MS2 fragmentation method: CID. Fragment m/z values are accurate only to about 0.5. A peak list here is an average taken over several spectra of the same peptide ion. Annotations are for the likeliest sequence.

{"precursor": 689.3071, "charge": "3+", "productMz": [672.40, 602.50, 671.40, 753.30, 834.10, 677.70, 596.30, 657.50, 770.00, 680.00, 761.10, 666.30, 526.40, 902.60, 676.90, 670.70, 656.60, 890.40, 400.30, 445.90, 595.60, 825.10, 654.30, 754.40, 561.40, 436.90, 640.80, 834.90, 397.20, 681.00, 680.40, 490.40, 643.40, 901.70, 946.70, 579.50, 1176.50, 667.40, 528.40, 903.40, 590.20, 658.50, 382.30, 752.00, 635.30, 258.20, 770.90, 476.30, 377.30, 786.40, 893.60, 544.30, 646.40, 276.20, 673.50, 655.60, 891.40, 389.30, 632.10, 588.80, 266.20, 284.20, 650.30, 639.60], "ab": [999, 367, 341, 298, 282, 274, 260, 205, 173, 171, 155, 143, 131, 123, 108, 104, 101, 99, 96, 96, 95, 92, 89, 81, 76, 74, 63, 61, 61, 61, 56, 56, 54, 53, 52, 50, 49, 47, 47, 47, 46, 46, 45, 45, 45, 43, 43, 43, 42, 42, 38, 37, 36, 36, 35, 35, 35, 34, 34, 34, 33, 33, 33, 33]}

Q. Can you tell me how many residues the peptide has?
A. 18 residues.

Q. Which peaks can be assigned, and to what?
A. 476.30 y4, 666.30 y6 +SC, 753.30 y7 +S, 377.30 y7(2+), 890.40 y8 +H, 445.90 y8(2+), 640.80 y12(2+), 770.00 y14(2+) +EE, 834.10 y15(2+) +K, 902.60 y16(2+) +H, 656.60 y17(3+) +Y, 400.30 b3 +VYH, 528.40 b4 +K, 786.40 b6 +EE, 825.10 y15-H2O(2+), 382.30 b3-H2O, 657.50 b11(2+) or b5, 667.40 y6 iso1, 754.40 y7 iso1, 891.40 y8 iso1

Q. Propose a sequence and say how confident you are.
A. VYHKEESSCIHSSCTAER
How sure: almost certain

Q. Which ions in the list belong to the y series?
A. y4, y6, y7, y8, y12, y14, y15, y16 and y17.

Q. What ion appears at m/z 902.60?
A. The ion y16(2+) accounts for m/z 902.60: the last 16 residues (HKEESSCIHSSCTAER), charge 2+.

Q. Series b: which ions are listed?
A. b3, b4 and b6.

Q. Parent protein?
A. Alpha-1-inhibitor 3 (A1i3, P14046), residues 421 to 438 (shared; other genes: 1).